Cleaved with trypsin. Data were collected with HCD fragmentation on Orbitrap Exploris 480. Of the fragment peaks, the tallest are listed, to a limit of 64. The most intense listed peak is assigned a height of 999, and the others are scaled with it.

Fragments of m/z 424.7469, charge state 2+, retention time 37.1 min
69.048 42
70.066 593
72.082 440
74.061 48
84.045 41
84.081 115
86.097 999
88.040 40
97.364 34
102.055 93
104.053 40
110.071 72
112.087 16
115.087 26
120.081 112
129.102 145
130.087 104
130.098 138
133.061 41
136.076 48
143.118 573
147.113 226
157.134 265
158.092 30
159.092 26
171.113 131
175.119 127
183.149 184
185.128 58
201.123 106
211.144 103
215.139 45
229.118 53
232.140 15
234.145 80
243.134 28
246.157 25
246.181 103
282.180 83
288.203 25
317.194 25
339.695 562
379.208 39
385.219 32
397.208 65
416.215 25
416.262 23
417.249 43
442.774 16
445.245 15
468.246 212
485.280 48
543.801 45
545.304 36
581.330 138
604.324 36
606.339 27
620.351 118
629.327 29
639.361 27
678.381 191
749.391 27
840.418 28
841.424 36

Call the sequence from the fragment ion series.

Precursor neutral mass is 847.479 Da (m/z 424.7469, charge state 2+).

From a start of water plus a proton (19.018), the y ions read from the C-terminal end:
y1 147.113: +128.095 = K
y2 234.145: +87.032 = S
y3 397.208: +163.063 = Y
y4 468.246: +71.038 = A
y5 581.330: +113.084 = L/I
y6 678.381: +97.051 = P
Step from the final y ion to the whole peptide (MH+): 170.11 = a mass that would fit A + V, or G + L/I

These singly charged ions give only part of the sequence: <170.11>PLAYSK. Leu and Ile weigh the same, so both are written L.

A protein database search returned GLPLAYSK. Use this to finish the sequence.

GL weighs 170.106, for the gap of 170.11.
Calculated mass 847.480 Da; observed 847.479 Da.

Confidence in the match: 99%
Fragment matches: 70.066 -> imm. P | 84.081 -> imm. K-NH3 | 86.097 -> imm. L/I | 129.102 -> y1-H2O | 130.087 -> y1-NH3 | 136.076 -> imm. Y | 143.118 -> a2 | 147.113 -> y1 | 157.134 -> int. LA-CO | 171.113 -> b2 | 183.149 -> int. LP-CO | 185.128 -> int. LA | 211.144 -> int. LP | 234.145 -> y2 | 282.180 -> int. PLA | 339.695 -> y6²⁺ | 397.208 -> y3 | 445.245 -> int. PLAY | 468.246 -> y4 | 581.330 -> y5 | 678.381 -> y6